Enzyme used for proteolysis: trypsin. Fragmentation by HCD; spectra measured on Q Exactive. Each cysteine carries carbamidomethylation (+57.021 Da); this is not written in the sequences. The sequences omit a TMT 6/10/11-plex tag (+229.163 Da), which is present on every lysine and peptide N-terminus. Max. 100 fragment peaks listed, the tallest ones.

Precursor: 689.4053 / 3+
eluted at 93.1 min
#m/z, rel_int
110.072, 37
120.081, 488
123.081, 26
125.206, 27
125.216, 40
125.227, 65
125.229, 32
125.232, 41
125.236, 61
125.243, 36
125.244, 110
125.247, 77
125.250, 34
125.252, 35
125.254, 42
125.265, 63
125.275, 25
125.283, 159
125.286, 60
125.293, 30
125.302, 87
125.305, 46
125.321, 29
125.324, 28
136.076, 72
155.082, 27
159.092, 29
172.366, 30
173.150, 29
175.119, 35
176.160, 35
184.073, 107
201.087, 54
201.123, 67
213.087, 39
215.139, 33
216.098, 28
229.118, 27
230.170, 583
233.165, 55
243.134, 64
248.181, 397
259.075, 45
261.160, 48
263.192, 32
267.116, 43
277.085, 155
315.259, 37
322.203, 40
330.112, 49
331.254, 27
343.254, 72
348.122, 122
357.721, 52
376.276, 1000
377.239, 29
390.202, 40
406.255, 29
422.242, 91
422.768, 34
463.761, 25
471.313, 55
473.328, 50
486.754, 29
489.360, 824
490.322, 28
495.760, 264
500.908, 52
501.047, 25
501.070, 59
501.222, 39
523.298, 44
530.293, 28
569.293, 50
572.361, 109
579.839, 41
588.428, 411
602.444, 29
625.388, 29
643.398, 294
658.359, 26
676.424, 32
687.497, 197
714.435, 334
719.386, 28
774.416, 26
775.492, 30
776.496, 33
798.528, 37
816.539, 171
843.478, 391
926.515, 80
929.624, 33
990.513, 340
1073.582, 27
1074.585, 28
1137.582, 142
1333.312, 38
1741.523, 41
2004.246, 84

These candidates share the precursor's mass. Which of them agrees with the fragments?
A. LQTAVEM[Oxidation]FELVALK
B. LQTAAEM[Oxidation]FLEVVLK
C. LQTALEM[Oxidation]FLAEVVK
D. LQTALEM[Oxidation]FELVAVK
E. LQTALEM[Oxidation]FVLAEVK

Option B.

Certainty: near certain, 99%
Marked peaks:
y1	376.276
y2	489.360
y3	588.428
y4	687.497
y5	816.539
y6	929.624
b1	343.254
b2	471.313
b3	572.361
b4	643.398
b5	714.435
b6	843.478
b7	990.513
b8	1137.582
y5-18	798.528
b4-18	625.388
b7-64	926.515
b8-64	1073.582
a1	315.259
int(AE)	201.087
int(EV-28)	201.123
int(LE-28)	215.139
int(EV)	229.118
int(FL-28)	233.165
int(LE)	243.134
int(EM[Oxidation]-18)	259.075
int(FL)	261.160
int(EM[Oxidation])	277.085
int(AEM[Oxidation]-18)	330.112
int(AEM[Oxidation])	348.122
int(FLE)	390.202
imm(F)	120.081
tag ion	230.170
b8-64 isotope	1074.585